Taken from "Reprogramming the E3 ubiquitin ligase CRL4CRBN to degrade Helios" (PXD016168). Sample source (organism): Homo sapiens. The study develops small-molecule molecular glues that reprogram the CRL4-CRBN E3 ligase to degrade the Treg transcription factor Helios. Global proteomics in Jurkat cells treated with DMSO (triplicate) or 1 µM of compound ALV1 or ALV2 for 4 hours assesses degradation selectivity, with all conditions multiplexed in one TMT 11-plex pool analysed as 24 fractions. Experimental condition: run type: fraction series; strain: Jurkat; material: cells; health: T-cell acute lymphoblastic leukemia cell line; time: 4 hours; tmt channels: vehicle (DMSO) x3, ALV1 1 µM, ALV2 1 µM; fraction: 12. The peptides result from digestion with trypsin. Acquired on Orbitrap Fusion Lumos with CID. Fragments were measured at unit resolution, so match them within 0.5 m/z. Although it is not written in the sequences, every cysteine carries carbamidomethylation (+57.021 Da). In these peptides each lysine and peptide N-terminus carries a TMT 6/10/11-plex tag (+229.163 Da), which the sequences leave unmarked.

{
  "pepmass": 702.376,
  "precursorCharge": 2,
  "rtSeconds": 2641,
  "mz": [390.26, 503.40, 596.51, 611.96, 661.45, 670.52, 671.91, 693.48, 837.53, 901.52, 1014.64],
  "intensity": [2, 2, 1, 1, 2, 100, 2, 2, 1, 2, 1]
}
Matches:
1. CISAM[Oxidation]GYK: 90%
Formula: C55[13C]8H104N12[15N]2O17S2 | Calculated mass: 1402.7354 Da | Intensity explained: 6% | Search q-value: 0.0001 | Protein: Leupaxin (LPXN, O60711) | Taxon: Homo sapiens | Neutral mass: 1402.737 Da
Annotation: 390.26 b1 | 503.40 b2 | 596.51 y3 | 661.45 b4